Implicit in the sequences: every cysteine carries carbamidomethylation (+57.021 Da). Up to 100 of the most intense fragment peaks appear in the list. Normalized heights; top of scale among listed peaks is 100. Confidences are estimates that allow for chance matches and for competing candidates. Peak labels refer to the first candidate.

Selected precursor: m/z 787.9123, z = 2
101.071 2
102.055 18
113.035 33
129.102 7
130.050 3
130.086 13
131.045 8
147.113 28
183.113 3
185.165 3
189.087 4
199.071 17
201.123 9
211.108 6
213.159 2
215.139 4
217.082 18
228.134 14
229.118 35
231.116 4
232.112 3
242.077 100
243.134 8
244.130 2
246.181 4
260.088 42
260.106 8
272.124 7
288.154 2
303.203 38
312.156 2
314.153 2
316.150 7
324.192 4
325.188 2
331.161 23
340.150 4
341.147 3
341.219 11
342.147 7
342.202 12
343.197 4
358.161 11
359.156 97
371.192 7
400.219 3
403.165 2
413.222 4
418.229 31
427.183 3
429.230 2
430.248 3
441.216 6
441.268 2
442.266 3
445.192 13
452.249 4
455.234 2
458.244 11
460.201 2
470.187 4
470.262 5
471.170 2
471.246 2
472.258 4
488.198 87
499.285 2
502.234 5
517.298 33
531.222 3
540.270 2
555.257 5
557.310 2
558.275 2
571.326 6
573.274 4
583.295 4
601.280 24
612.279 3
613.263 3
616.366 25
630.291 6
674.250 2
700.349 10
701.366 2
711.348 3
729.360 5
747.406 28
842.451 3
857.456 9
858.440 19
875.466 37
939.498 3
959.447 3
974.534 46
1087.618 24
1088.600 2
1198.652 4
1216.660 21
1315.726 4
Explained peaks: 101.071 imm. Q; 102.055 imm. E; 129.102 y1-18; 130.086 y1-17; 131.045 b1; 147.113 y1; 185.165 int. LV-28; 201.123 int. EV-28; 211.108 int. EV-18; 213.159 int. LV; 215.139 int. EL-28; 228.134 int. VQ; 229.118 int. EV; 231.116 int. MV; 232.112 int. QM-28; 242.077 b2-18; 243.134 int. EL; 246.181 y2; 260.088 b2; 260.106 int. QM; 272.124 int. VDG; 303.203 y3; 324.192 int. VEL-18; 331.161 a3; 340.150 int. EVE-18; 341.147 b3-18; 341.219 int. LVQ; 342.202 int. VEL; 358.161 int. EVE; 359.156 b3; 371.192 int. VVDG; 400.219 y4-18; 418.229 y4; 429.230 y8-18^2; 441.268 int. VELV; 458.244 int. VQMV; 460.201 a4; 470.187 b4-18; 470.262 int. ELVQ; 471.246 int. EVEL; 472.258 int. LVQM; 488.198 b4; 499.285 y5-18; 517.298 y5; 601.280 b5; 616.366 y6; 700.349 b6; 747.406 y7; 857.456 y8-18; 858.440 y8-17; 875.466 y8; 959.447 b8; 974.534 y9; 1087.618 y10; 1198.652 y11-18; 1216.660 y11; 1315.726 y12
Top hit: [Carbamyl]-SEVELVQMVVDGVK (near certain, 99%)
Modifications: carbamylation on the N-terminus; Calculated mass: 1573.8022 Da; Mass error: +5.0 ppm; From protein: Creatine kinase B-type (CKB, P12277); Position in protein: 345-358; Organism: Homo sapiens; Precursor neutral mass: 1573.810 Da; Order not fixed by the main ion series: none

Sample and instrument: Organism: Homo sapiens. Sample details: clinical group: histologically normal; time: adult; material: esophagus; extract: basic reversed-phase peptide fractionation; method: basic reversed-phase fractionation, LTQ Orbitrap Velos; fraction: 22. The peptide ions were fragmented by HCD.